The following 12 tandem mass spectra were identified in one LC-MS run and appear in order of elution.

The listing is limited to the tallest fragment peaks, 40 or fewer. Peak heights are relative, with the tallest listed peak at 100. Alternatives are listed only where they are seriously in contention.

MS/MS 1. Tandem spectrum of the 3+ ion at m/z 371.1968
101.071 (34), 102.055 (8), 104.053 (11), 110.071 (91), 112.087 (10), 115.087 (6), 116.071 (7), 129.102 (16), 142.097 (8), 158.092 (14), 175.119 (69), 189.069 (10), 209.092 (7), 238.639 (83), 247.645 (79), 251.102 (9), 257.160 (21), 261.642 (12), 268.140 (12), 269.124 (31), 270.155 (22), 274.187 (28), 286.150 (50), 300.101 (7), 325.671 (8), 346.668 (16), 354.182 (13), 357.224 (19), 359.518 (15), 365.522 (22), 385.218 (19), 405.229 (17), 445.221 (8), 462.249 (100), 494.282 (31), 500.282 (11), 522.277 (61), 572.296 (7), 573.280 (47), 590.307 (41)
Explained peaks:
  175.119 y(1)
  274.187 y(2)
  405.229 y(3)
  462.249 y(4)
  590.307 y(5)
  286.150 b(2)
  385.218 b(3)
  522.277 b(4)
  261.642 b(4)^2
  325.671 b(5)^2
  354.182 b(6)^2
  158.092 y(1)-17
  257.160 y(2)-17
  445.221 y(4)-17
  573.280 y(5)-17
  268.140 b(2)-18
  269.124 b(2)-17
  102.055 a(1)
  357.224 a(3)
  494.282 a(4)
  365.522 precursor-17^3
  189.069 int. GM
  101.071 imm Q
  104.053 imm M
  110.071 imm H
  112.087 imm R-17
Leading candidate: ERVHQGMVR
How sure: confident, 99%
Modified residues: none
Matched intensity: 73%

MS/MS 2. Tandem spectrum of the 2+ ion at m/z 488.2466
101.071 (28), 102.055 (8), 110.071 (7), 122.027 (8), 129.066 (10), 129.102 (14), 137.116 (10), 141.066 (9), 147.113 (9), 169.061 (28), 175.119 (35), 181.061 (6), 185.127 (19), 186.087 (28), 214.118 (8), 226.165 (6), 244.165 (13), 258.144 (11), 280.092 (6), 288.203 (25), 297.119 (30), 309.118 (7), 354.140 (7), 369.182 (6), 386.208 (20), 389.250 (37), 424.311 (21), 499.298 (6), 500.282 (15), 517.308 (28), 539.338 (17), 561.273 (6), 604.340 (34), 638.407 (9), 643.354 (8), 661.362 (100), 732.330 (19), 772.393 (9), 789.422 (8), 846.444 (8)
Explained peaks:
  175.119 y(1)
  288.203 y(2)
  389.250 y(3)
  517.308 y(4)
  604.340 y(5)
  661.362 y(6)
  789.422 y(7)
  846.444 y(8)
  499.298 y(4)-18
  500.282 y(4)-17
  643.354 y(6)-18
  772.393 y(7)-17
  386.208 y(7)-18^2
  169.061 b(2)-18
  297.119 b(3)-18
  354.140 b(4)-18
  102.055 a(1)
  186.087 int. GQ
  101.071 imm Q
Leading candidate: EGQGSQTLR
How sure: confident, 99%
Modified residues: none
Matched intensity: 68%

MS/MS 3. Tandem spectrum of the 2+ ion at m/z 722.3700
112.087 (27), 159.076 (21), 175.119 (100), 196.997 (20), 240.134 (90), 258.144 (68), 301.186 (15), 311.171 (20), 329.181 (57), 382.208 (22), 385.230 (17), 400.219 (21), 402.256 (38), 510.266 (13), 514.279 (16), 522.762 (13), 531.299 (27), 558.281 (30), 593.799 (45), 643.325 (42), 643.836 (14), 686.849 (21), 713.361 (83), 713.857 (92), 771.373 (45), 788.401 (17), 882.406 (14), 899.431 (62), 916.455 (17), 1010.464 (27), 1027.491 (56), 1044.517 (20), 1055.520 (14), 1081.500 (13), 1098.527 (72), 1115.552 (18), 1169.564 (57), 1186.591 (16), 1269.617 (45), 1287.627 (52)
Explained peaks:
  175.119 y(1)
  402.256 y(3)
  531.299 y(4)
  788.401 y(6)
  916.455 y(7)
  1044.517 y(8)
  522.762 y(8)^2
  1115.552 y(9)
  558.281 y(9)^2
  1186.591 y(10)
  593.799 y(10)^2
  686.849 y(12)^2
  159.076 b(2)
  258.144 b(3)
  329.181 b(4)
  400.219 b(5)
  1269.617 b(12)
  385.230 y(3)-17
  771.373 y(6)-17
  899.431 y(7)-17
  1027.491 y(8)-17
  1098.527 y(9)-17
  1169.564 y(10)-17
  240.134 b(3)-18
  311.171 b(4)-18
  382.208 b(5)-18
  510.266 b(6)-18
  301.186 a(4)
  713.361 precursor-18^2
  713.857 precursor-17^2
  112.087 imm R-17
Leading candidate: ASVAAQQQEEARR
How sure: confident, 99%
Modified residues: none
Matched intensity: 85%

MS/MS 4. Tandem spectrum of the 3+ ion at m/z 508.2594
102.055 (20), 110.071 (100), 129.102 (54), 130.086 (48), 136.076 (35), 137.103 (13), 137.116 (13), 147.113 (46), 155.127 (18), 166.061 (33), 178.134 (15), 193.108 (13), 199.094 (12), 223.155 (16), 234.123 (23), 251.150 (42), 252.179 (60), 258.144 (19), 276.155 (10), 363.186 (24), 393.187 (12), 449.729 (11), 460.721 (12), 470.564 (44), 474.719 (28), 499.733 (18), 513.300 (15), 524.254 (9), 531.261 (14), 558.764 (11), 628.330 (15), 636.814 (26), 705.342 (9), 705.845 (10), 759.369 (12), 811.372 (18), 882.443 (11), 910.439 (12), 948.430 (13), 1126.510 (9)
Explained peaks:
  147.113 y(1)
  276.155 y(2)
  363.186 y(3)
  636.814 y(10)^2
  705.342 y(11)^2
  470.564 y(11)^3
  251.150 b(2)
  449.729 b(7)^2
  531.261 b(8)^2
  129.102 y(1)-18
  130.086 y(1)-17
  258.144 y(2)-18
  223.155 a(2)
  102.055 imm E
  110.071 imm H
  136.076 imm Y
  705.845 y(11)^2 iso1
Leading candidate: LHNDRVYYVSEK
How sure: confident, 99%
Modified residues: none
Matched intensity: 57%

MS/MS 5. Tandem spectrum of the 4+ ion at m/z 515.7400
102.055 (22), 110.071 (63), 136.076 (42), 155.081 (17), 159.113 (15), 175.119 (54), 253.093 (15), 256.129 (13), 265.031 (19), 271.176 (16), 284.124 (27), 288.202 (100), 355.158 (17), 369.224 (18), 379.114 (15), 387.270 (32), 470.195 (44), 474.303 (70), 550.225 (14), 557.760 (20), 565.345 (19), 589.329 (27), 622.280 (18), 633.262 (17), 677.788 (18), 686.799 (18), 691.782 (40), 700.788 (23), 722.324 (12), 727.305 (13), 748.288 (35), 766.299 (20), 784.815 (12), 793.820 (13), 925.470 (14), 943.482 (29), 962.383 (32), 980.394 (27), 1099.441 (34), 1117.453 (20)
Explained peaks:
  175.119 y(1)
  288.202 y(2)
  387.270 y(3)
  474.303 y(4)
  589.329 y(5)
  943.482 y(9)
  766.299 b(6)
  980.394 b(8)
  1117.453 b(9)
  700.788 b(12)^2
  793.820 b(14)^2
  271.176 y(2)-17
  925.470 y(9)-18
  470.195 b(4)-18
  633.262 b(5)-18
  748.288 b(6)-18
  962.383 b(8)-18
  1099.441 b(9)-18
  550.225 b(9)-18^2
  691.782 b(12)-18^2
  727.305 b(13)-18^2
  784.815 b(14)-18^2
  102.055 a(1)
  155.081 int. PG
  253.093 int. DH
  284.124 int. PGE
  355.158 int. PGEA
  110.071 imm H
  136.076 imm Y
Leading candidate: ESRDYDVDHPGEADSVLR
How sure: confident, 99%
Modified residues: none
Matched intensity: 83%

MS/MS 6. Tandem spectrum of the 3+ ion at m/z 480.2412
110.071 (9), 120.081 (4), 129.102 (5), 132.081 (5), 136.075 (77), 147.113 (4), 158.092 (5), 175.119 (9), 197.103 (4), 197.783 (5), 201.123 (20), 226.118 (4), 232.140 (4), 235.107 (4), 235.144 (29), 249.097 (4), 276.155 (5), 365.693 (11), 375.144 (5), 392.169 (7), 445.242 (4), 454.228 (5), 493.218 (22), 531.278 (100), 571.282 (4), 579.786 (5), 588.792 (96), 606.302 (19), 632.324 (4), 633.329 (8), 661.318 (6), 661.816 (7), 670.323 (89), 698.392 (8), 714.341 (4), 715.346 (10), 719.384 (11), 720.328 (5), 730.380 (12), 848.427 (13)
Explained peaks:
  175.119 y(1)
  232.140 y(2)
  392.169 y(3)
  493.218 y(4)
  606.302 y(5)
  719.384 y(6)
  848.427 y(7)
  531.278 y(9)^2
  588.792 y(10)^2
  670.323 y(11)^2
  720.328 b(6)
  158.092 y(1)-17
  375.144 y(3)-17
  579.786 y(10)-18^2
  661.318 y(11)-18^2
  661.816 y(11)-17^2
  235.144 a(2)
  136.075 imm Y
Leading candidate: VYDGREILTC(+57.02)GR
How sure: confident, 99%
Modified residues: carbamidomethylation on C10
Matched intensity: 78%

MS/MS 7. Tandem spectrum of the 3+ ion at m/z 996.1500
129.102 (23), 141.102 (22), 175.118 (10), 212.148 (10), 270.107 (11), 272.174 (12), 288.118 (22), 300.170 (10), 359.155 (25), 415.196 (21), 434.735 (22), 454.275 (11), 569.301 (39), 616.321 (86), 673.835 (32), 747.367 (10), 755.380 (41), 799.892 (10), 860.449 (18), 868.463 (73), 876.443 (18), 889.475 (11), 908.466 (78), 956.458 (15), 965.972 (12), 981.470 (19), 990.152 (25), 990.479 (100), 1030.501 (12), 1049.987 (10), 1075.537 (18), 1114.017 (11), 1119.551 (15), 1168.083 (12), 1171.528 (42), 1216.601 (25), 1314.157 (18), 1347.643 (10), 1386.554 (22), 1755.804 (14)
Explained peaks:
  175.118 y(1)
  889.475 y(9)
  1075.537 y(11)
  616.321 y(12)^2
  673.835 y(13)^2
  908.466 y(17)^2
  965.972 y(18)^2
  1030.501 y(19)^2
  1171.528 b(9)
  1755.804 b(14)
  956.458 b(15)^2
  1114.017 b(18)^2
  747.367 b(12)-18^2
  1347.643 b(24)-17^2
  990.152 precursor-18^3
  990.479 precursor-17^3
Leading candidate: KRQQQEEEDLNLEDRGEETVLGGGTR
How sure: probable, 90%
Modified residues: none
Matched intensity: 49%

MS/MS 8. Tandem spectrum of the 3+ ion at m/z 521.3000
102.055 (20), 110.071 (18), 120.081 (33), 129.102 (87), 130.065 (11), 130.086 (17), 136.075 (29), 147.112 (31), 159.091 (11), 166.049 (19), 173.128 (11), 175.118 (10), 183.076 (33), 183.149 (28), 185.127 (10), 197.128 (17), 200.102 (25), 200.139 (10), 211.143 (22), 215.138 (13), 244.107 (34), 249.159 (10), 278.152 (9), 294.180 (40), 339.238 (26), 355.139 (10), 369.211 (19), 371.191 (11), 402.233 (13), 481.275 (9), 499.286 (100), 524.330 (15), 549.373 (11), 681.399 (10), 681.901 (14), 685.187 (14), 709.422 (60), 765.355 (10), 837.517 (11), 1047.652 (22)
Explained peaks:
  147.112 y(1)
  402.233 y(4)
  499.286 y(5)
  709.422 y(7)
  837.517 y(8)
  1047.652 y(10)
  524.330 y(10)^2
  681.399 y(13)^2
  200.102 b(2)
  129.102 y(1)-18
  130.086 y(1)-17
  200.139 y(2)-18
  481.275 y(5)-18
  183.076 b(2)-17
  339.238 int. PLK
  549.373 int. PLKPL
  159.091 imm W
  681.901 y(13)^2 iso1
Leading candidate: AQGWAPLKPLPPSAK isolated at M+1
How sure: probable, 90%
Modified residues: none
Matched intensity: 56%

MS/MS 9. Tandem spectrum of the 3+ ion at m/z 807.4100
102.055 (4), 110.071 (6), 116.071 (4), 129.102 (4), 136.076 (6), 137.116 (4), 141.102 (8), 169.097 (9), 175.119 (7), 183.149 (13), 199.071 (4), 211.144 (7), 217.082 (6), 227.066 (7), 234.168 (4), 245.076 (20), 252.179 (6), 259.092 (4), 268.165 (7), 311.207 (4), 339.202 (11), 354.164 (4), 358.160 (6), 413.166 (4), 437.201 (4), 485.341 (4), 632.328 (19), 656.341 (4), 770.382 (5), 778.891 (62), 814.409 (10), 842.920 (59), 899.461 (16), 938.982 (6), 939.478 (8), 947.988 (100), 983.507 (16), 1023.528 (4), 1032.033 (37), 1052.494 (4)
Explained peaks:
  175.119 y(1)
  778.891 y(15)^2
  814.409 y(16)^2
  842.920 y(17)^2
  899.461 y(18)^2
  947.988 y(19)^2
  983.507 y(20)^2
  1032.033 y(21)^2
  245.076 b(2)
  358.160 b(3)
  770.382 y(15)-17^2
  938.982 y(19)-18^2
  939.478 y(19)-17^2
  1023.528 y(21)-17^2
  227.066 b(2)-18
  437.201 b(4)-18
  102.055 a(1)
  217.082 a(2)
  141.102 int. PA-28
  169.097 int. PA
  183.149 int. LP-28
  211.144 int. LP
  268.165 int. PLG
  339.202 int. APLG
Leading candidate: EDLPAPLGAPNTGTAGDAEQALRR
How sure: probable, 90%
Modified residues: none
Matched intensity: 84%

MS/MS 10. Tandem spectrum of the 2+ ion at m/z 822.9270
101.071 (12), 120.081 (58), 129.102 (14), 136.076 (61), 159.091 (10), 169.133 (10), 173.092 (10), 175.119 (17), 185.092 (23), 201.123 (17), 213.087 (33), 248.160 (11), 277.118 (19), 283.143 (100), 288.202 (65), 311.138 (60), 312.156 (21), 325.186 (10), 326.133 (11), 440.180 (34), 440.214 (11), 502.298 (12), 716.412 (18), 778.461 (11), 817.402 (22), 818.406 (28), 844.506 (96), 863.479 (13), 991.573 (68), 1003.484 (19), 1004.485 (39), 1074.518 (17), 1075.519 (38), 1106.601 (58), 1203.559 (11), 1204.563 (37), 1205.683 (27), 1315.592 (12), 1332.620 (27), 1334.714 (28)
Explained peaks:
  844.506 y(7)
  991.573 y(8)
  1106.601 y(9)
  1334.714 y(11)
  311.138 b(2)
  440.180 b(3)
  129.102 y(1)-18
  283.143 a(2)
  201.123 int. VT
  277.118 int. FE
  120.081 imm F
  136.076 imm Y
Leading candidate: YFEVDFPMIVTRK
How sure: probable, 90%
Modified residues: none
Matched intensity: 52%

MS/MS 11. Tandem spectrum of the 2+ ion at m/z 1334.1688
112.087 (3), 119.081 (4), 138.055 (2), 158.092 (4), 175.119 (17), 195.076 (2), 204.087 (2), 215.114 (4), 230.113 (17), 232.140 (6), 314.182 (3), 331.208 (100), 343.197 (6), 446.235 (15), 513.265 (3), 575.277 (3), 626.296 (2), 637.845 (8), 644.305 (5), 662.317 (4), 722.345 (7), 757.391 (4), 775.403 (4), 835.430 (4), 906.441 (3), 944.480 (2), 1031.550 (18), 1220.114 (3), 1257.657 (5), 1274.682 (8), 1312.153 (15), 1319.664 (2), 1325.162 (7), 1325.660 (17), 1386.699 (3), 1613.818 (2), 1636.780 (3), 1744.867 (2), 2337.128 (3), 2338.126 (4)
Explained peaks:
  175.119 y(1)
  232.140 y(2)
  331.208 y(3)
  446.235 y(4)
  575.277 y(5)
  722.345 y(6)
  835.430 y(7)
  1031.550 y(9)
  1274.682 y(11)
  637.845 y(11)^2
  230.113 b(2)
  343.197 b(3)
  662.317 b(6)
  775.403 b(7)
  906.441 b(8)
  1636.780 b(14)
  2337.128 b(20)
  158.092 y(1)-17
  215.114 y(2)-17
  314.182 y(3)-17
  1257.657 y(11)-17
  1386.699 y(12)-17
  1613.818 y(14)-17
  1744.867 y(15)-17
  513.265 b(5)-18
  644.305 b(6)-18
  757.391 b(7)-18
  1325.162 precursor-18^2
  1325.660 precursor-17^2
  112.087 imm R-17
  2338.126 b(20) iso1
Leading candidate: TQLTSMLMMNLESRPVIFEDVGR
How sure: confident, 99%
Modified residues: none
Matched intensity: 89%

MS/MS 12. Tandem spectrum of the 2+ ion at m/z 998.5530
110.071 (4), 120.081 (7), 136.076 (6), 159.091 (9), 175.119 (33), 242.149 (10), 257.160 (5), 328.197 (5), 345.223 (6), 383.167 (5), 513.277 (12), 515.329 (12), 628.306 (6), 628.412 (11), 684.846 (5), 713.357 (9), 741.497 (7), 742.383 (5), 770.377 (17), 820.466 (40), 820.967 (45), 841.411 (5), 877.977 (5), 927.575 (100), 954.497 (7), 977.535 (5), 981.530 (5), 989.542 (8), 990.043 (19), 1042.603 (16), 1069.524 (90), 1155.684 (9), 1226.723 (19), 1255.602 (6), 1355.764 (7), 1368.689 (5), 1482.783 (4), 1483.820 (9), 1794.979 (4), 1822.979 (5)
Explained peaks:
  175.119 y(1)
  345.223 y(3)
  515.329 y(5)
  628.412 y(6)
  741.497 y(7)
  927.575 y(8)
  1042.603 y(9)
  1155.684 y(10)
  1226.723 y(11)
  1355.764 y(12)
  1483.820 y(13)
  820.466 y(14)^2
  877.977 y(15)^2
  242.149 b(2)
  513.277 b(4)
  770.377 b(6)
  841.411 b(7)
  954.497 b(8)
  1069.524 b(9)
  1255.602 b(10)
  628.306 b(10)^2
  1368.689 b(11)
  684.846 b(11)^2
  257.160 y(2)-17
  328.197 y(3)-17
  742.383 a(6)
  989.542 precursor-18^2
  990.043 precursor-17^2
  159.091 imm W
  820.967 y(14)^2 iso1
Leading candidate: IQDRQEAIDWLLGLAVR
How sure: confident, 99%
Modified residues: none
Matched intensity: 91%

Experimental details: In terms of species, the sample is from Homo sapiens. Cleavage enzyme: trypsin. Fragmentation by HCD.